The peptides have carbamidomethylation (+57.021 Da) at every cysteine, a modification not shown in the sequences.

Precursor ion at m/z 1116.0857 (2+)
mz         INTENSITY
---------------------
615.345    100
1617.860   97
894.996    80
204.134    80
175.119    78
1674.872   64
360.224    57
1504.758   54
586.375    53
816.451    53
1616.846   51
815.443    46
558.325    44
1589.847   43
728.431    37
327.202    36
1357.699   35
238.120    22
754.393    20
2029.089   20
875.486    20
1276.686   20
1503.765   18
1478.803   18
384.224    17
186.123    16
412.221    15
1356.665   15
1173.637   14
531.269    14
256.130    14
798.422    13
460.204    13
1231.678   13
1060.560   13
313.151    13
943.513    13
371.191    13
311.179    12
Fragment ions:
y2-H2O: 186.123
y2: 204.134
internal PTG-H2O: 238.120
internal PTG: 256.130
internal GPTG: 313.151
y4: 360.224
internal PTGVG: 412.221
y6: 558.325
y7: 615.345
y8: 728.431
b8: 754.393
b15: 1503.765
b16: 1616.846
b16 isotope: 1617.860
Sequence: AGISDPGRPTGSFLFLGPTGVGK - highly likely, 90%
Mods: none
Chemical formula: C101H159N27O30
Precursor error: -8.0 ppm
Matched intensity: 43%
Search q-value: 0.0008
Neutral mass: 2230.157 Da
Stretches of unproven order: A1-R8, P9-F15, P18-T19, G20-V21, G22-K23

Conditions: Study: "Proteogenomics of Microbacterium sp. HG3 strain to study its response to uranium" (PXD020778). The sample derives from Microbacterium sp. The sample: strain: HG3. Proteins were digested with trypsin. Data acquired on Q Exactive HF.